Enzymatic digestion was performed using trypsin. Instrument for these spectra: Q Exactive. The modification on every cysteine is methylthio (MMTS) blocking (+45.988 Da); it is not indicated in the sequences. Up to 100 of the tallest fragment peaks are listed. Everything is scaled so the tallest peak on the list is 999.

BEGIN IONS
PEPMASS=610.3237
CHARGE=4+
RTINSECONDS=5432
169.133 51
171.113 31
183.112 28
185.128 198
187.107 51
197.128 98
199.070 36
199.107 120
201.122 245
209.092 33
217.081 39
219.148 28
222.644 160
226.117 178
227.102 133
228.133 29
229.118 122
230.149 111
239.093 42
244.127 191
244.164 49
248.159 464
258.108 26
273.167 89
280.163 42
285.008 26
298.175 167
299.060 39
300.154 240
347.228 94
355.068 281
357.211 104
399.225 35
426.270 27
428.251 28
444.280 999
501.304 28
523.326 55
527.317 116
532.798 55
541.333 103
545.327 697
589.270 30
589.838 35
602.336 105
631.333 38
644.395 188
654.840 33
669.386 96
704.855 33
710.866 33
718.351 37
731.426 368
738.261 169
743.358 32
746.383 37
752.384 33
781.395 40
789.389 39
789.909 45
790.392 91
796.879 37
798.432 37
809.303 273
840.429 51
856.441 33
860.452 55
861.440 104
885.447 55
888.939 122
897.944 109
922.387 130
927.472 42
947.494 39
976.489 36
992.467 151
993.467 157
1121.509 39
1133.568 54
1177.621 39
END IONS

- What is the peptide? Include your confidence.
  AIDKLQEELHKDASESVTPVTK
Assignment confidence: 0.99

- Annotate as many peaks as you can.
  248.159: y2, 347.228: y3, 444.280: y4, 222.644: y4²⁺, 545.327: y5, 273.167: y5²⁺, 644.395: y6, 731.426: y7, 947.494: y9, 1133.568: y11, 631.333: y12²⁺, 885.447: y16²⁺, 185.128: b2, 300.154: b3, 428.251: b4, 541.333: b5, 669.386: b6, 798.432: b7, 927.472: b8, 1177.621: b10, 710.866: b12²⁺, 789.909: b14²⁺, 897.944: b16²⁺, 230.149: y2-H2O, 426.270: y4-H2O, 527.317: y5-H2O, 357.211: y7-H2O²⁺, 523.326: b5-H2O, 888.939: b16-H2O²⁺, 169.133: int. PV-CO, 171.113: int. TP-CO, 183.112: int. VT-H2O, 187.107: int. SV, 197.128: int. PV, 199.070: int. SE-H2O, 199.107: int. TP, 201.122: int. VT, 217.081: int. SE, 229.118: int. ID, 244.127: int. DK, 258.108: int. QE, 280.163: int. VTP-H2O, 298.175: int. VTP, 399.225: int. TPVT